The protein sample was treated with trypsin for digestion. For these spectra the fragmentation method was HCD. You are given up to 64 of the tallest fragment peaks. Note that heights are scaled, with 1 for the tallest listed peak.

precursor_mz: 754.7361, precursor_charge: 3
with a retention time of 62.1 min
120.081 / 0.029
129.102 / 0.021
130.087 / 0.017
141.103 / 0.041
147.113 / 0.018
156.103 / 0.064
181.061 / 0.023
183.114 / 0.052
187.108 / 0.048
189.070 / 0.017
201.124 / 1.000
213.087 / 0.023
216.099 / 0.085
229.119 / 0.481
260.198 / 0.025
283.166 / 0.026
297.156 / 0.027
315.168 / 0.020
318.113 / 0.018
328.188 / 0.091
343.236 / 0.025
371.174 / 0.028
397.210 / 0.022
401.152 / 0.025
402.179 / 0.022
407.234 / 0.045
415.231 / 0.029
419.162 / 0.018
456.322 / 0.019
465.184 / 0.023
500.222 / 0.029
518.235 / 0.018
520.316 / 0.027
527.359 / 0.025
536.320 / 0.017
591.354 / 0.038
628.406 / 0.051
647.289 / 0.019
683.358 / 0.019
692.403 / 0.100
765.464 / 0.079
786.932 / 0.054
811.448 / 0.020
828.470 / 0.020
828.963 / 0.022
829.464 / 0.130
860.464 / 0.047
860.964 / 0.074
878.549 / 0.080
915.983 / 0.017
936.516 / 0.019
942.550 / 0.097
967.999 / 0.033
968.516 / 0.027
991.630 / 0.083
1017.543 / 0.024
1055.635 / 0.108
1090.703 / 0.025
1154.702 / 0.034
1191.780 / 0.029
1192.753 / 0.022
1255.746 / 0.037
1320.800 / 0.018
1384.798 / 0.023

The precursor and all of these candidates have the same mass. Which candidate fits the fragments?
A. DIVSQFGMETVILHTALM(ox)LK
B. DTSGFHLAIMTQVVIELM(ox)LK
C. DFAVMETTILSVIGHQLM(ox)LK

Candidate A: DIVSQFGMETVILHTALM(ox)LK.

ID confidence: very high, 99%
Explained peaks:
120.081 → immonium F
129.102 → y1-H2O
130.087 → y1-NH3
147.113 → y1
187.108 → int VS
189.070 → int GM
201.124 → a2
216.099 → int SQ
229.119 → b2
260.198 → y2
297.156 → int VSQ-H2O
315.168 → int VSQ
318.113 → int GME
328.188 → b3
343.236 → y3-CH4SO
397.210 → b4-H2O
407.234 → y3
415.231 → y7++
419.162 → int GMET
456.322 → y4-CH4SO
465.184 → int FGME
520.316 → y4
527.359 → y5-CH4SO
591.354 → y5
628.406 → y6-CH4SO
692.403 → y6
765.464 → y7-CH4SO
786.932 → y14++
811.448 → y7-H2O
828.470 → y15-CH4SO++
829.464 → y7
860.464 → y15++
860.964 → y15++ isotope
878.549 → y8-CH4SO
915.983 → y16-NH3++
942.550 → y8
967.999 → y17++
991.630 → y9-CH4SO
1017.543 → y18++
1055.635 → y9
1090.703 → y10-CH4SO
1154.702 → y10
1255.746 → y11
1320.800 → y12-CH4SO
1384.798 → y12